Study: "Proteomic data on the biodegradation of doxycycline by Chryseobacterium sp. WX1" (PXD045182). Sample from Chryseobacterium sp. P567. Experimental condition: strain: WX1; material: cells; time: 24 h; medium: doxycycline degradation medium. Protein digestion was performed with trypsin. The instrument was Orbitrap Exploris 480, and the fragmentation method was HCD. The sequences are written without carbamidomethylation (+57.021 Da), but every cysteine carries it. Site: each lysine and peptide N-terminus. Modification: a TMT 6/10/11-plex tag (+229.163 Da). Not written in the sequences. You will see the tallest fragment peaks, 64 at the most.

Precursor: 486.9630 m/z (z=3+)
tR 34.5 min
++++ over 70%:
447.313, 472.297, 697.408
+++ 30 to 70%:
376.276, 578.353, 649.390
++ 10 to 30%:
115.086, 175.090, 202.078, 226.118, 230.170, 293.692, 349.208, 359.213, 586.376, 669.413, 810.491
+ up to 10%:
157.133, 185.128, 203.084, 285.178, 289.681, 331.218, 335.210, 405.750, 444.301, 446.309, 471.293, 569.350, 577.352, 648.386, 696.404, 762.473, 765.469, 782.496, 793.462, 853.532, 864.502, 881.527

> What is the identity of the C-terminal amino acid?
Lysine, K.

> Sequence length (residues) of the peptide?
Residue count: 9.

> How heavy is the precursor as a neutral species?
1457.867 Da. Working: subtract the proton mass 1.00728 from the m/z, then multiply by 3.

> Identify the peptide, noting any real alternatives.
{"ELPQLAMAK": "99%"}

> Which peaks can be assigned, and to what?
376.276 -> y1 | 447.313 -> y2 | 578.353 -> y3 | 289.681 -> y3++ | 649.390 -> y4 | 762.473 -> y5 | 359.213 -> b1 | 472.297 -> b2 | 569.350 -> b3 | 697.408 -> b4 | 810.491 -> b5 | 881.527 -> b6 | 793.462 -> b5-NH3 | 864.502 -> b6-NH3 | 331.218 -> a1 | 444.301 -> a2 | 669.413 -> a4 | 782.496 -> a5 | 853.532 -> a6 | 157.133 -> LA-CO internal | 175.090 -> AM-CO internal | 185.128 -> LA internal | 203.084 -> AM internal | 226.118 -> PQ internal | 230.170 -> tag ion

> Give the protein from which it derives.
Transketolase (EG352_08410, A0AAD0YS00, Chryseobacterium indologenes), residues 56 to 64; it is shared, with other genes numbering 5.

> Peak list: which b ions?
b1, b2, b3, b4, b5 and b6.

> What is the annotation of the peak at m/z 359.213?
m/z 359.213 corresponds to b1, i.e. the first residue (E), charge 1+.